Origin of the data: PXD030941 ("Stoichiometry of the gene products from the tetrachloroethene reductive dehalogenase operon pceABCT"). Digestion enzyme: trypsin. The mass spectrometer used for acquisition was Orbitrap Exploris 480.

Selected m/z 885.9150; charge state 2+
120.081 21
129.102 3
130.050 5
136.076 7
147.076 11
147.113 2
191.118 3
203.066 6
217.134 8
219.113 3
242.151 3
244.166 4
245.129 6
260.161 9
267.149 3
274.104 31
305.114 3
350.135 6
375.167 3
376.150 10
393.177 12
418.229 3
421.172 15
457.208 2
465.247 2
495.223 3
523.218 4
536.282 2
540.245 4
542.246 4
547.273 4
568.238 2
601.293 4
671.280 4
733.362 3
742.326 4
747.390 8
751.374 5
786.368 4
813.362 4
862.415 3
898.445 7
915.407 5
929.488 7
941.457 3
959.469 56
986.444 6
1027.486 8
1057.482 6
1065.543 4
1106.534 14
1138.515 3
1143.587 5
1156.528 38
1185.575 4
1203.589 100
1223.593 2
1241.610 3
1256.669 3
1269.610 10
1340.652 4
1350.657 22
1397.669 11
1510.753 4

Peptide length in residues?
Its length is 16 residues.

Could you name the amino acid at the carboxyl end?
K (lysine).

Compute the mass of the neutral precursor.
1769.815 Da, obtained as 2 × (m/z − 1.00728).

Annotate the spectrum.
{"immonium F": 120.081, "y1-H2O": 129.102, "y1": 147.113, "int. AF-CO": 191.118, "b2": 203.066, "int. FP-CO": 217.134, "int. AF": 219.113, "int. FP": 245.129, "b3": 274.104, "a4": 393.177, "y4": 418.229, "b4": 421.172, "int. PFPD": 457.208, "a5": 540.245, "int. PDSLE": 542.246, "y5": 547.273, "b5": 568.238, "y7": 747.390, "y8": 862.415, "y9-H2O": 941.457, "y9": 959.469, "y10": 1106.534, "y11-H2O": 1185.575, "y11": 1203.589, "y12": 1350.657}

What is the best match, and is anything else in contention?
SDAFFPFPDSLEEAAK (confidence 99%)

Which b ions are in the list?
b2, b3, b4 and b5.

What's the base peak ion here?
m/z 1203.589 corresponds to y11, i.e. the last 11 residues (PFPDSLEEAAK), charge 1+.

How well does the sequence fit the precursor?
The expected m/z is 885.9147, making the error +0.3 ppm.

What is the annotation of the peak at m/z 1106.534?
At m/z 1106.534 the ion is y10, which denotes the last 10 residues (FPDSLEEAAK), charge 1+.